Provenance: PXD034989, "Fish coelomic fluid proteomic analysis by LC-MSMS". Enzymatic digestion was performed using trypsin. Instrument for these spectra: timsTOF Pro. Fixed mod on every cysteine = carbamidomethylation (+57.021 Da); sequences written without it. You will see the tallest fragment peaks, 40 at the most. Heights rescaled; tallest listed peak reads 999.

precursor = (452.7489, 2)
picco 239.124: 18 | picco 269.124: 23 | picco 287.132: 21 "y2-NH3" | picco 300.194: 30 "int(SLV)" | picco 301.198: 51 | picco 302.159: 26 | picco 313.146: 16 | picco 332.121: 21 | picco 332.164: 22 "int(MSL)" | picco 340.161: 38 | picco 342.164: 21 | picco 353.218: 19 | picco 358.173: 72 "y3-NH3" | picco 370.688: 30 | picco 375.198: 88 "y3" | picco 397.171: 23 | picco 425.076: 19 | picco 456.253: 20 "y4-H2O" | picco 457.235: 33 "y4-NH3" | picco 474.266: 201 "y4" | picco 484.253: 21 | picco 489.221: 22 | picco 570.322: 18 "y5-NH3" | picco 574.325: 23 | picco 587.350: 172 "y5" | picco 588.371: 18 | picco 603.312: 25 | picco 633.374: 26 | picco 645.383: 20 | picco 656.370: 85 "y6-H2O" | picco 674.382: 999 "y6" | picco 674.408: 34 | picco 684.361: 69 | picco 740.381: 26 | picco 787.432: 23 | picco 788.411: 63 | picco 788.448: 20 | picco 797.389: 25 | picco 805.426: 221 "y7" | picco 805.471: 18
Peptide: VMSLVAER
How sure: very high
Close rivals: nothing close
Modified residues: none
Molecular formula: C38H69N11O12S
Monoisotopic mass: 903.4848 Da
Mass error: -1.7 ppm
Share of listed intensity explained: 73%
Backbone bonds with an ion: 5 of 7
Observed mass: 903.483 Da
Residues the ladder does not order: A6-R8